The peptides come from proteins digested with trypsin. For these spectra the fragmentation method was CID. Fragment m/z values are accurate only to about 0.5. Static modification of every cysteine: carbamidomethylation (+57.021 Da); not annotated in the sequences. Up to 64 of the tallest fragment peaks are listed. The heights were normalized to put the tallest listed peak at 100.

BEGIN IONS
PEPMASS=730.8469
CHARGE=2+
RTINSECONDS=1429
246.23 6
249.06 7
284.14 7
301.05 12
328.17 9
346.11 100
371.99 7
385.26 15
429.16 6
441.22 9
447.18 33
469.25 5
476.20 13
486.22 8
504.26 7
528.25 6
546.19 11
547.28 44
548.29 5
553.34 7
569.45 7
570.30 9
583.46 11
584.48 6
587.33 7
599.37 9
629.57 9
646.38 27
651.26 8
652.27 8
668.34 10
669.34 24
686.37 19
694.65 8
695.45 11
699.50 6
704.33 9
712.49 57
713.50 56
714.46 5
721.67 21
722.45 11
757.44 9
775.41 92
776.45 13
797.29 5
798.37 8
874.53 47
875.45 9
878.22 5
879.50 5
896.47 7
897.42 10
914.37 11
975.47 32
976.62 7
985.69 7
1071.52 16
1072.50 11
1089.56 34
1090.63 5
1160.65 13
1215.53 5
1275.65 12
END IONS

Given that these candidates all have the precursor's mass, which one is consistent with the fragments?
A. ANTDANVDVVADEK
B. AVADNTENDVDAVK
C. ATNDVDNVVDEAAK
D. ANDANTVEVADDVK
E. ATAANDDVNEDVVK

D
Compare the matched b and y ions: 6 for A, 4 for B, 2 for C, 19 for D and 4 for E.

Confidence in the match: 0.99
Matched peaks: 246.23 -> y2, 284.14 -> b3-NH3, 301.05 -> b3, 469.25 -> b5-NH3, 476.20 -> y4, 486.22 -> b5, 547.28 -> y5, 548.29 -> y5 13C, 570.30 -> b6-NH3, 587.33 -> b6, 646.38 -> y6, 668.34 -> b7-H2O, 669.34 -> b7-NH3, 686.37 -> b7, 695.45 -> y13++, 721.67 -> p-H2O++, 757.44 -> y7-H2O, 775.41 -> y7, 776.45 -> y7 13C, 797.29 -> b8-H2O, 798.37 -> b8-NH3, 874.53 -> y8, 875.45 -> y8 13C, 896.47 -> b9-H2O, 897.42 -> b9-NH3, 914.37 -> b9, 975.47 -> y9, 976.62 -> y9 13C, 1071.52 -> y10-H2O, 1072.50 -> y10-H2O 13C, 1089.56 -> y10, 1090.63 -> y10 13C, 1160.65 -> y11, 1215.53 -> b12, 1275.65 -> y12